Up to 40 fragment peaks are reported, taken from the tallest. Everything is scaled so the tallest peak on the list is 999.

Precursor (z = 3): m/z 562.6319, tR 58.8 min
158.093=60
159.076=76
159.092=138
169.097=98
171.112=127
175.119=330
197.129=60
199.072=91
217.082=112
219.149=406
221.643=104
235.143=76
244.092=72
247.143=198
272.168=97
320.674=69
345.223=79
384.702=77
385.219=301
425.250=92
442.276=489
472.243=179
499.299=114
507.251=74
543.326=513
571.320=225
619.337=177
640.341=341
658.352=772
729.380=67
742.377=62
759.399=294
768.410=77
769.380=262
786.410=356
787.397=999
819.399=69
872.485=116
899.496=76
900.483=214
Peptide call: RLN(+0.98)SVSELQDTPAVR, 0.90
Formula: C70H120N22O26
Precursor error: -0.3 ppm
Intensity explained: 79%
Bond coverage: 9 of 14
Source protein: Large ribosomal subunit protein uL30 (rpmD, Q1LI55)
Residues: 32-46
Species: Cupriavidus metallidurans
Precursor neutral mass: 1684.874 Da
Order taken from the database: R1-N3, S4-V5, Q9-D10, A13-V14
Ion assignments: {"b7": 787.397, "b6": 658.352, "y5": 543.326, "y4": 442.276, "y7": 786.410, "b6-18": 640.341, "y1": 175.119, "b3": 385.219, "a7": 759.399, "b7-18": 769.380, "b5": 571.320, "b8": 900.483, "AV internal": 171.112, "a8": 872.485, "SE internal": 217.082, "y4^2": 221.643, "PA internal": 169.097, "y5^2": 272.168, "y4-17": 425.250, "SE-18 internal": 199.072, "y3": 345.223, "y7-18^2": 384.702, "y7-18": 768.410, "y8": 899.496, "QD internal": 244.092, "b6-18^2": 320.674, "y1-17": 158.093}

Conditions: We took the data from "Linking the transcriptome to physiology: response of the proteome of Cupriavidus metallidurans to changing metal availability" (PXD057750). The sample originates from Cupriavidus metallidurans CH34. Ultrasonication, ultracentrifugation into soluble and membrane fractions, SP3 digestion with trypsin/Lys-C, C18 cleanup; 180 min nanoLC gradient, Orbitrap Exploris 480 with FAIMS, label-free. Sample details: medium: Tris-buffered mineral salt medium with sodium gluconate. For digestion, trypsin was used. Fragmentation: HCD; instrument: Orbitrap Exploris 480.